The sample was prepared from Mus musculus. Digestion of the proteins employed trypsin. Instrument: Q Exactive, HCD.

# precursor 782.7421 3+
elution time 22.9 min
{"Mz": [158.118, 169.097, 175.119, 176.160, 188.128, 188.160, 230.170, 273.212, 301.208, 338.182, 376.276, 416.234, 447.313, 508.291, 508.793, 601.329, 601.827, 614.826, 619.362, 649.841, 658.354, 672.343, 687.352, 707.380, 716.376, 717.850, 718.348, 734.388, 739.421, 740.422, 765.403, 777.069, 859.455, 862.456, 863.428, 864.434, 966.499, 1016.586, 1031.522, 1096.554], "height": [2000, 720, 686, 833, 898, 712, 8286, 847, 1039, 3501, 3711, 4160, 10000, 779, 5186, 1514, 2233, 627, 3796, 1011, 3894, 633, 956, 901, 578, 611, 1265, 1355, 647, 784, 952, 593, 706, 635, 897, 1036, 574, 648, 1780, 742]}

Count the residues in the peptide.
17 residues long.

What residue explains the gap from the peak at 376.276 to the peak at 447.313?
With a residue mass of 71.037, alanine (A) matches the gap of 71.037.

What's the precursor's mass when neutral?
The expression (m/z − 1.00728) × 3 evaluates to 2345.204 Da.

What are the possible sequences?
(tmt)-ADAGK(tmt)DANNPAEN(deam)GDAK(tmt)
Reliability: 0.99
Alternative assignments: none found

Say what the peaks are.
y1 +K(tmt) 376.28 | y2 +A 447.31 | y4 +GD 619.36 | y5 +N(deam) 734.39 | y6 +E 863.43 | y8 +PA 1031.52 | b1 +(tmt)-A 301.21 | b2 +D 416.23 | b6 1016.59 | b6^2+ 508.79 | b8^2+ +AN 601.33 | b9^2+ +N 658.35 | b13^2+ 864.43 | y5-H2O 716.38 | b9-NH3^2+ 649.84 | a1 273.21 | parent-NH3^3+ 777.07 | internal PA 169.10 | intact tag 230.17 | b8^2+ 13C 601.83